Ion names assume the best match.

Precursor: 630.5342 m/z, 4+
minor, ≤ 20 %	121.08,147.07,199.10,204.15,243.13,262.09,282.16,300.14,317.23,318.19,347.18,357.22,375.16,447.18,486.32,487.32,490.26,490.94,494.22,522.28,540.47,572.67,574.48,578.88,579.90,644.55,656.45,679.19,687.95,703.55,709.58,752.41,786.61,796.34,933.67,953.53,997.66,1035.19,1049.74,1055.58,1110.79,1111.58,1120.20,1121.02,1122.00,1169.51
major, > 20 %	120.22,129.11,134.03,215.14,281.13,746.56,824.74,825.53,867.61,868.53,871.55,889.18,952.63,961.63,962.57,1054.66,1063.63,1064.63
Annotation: {"120.22": "Imm-F", "134.03": "y1", "281.13": "y2", "357.22": "b3", "540.47": "b14+++", "578.88": "b15+++", "644.55": "b11++", "656.45": "a6", "679.19": "b12-H2O++ or b12-NH3++", "687.95": "b12++", "709.58": "b19+++", "752.41": "b13++", "796.34": "b21+++ or b7-NH3", "867.61": "b15++", "952.63": "b17-H2O++", "961.63": "b17++", "1035.19": "b18++", "1054.66": "b19-H2O++", "1063.63": "b19++", "1120.20": "b20++"}
Candidate: KVEAKKEESEESEDDMGFGLFD (99%)
Chemical formula: C107H163N25O43S | Theoretical neutral mass: 2518.1057 Da | Bond coverage: 11 of 21 | Source protein: Large ribosomal subunit protein P1 (Rplp1, P47955) | Protein's organism: Mus musculus | Neutral mass: 2518.108 Da

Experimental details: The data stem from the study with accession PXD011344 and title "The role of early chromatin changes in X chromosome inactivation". The sample originates from Mus musculus. The digest was prepared with trypsin. Instrument: Orbitrap Fusion (fragmentation by HCD). Expect fragment mass errors of up to 0.5 m/z.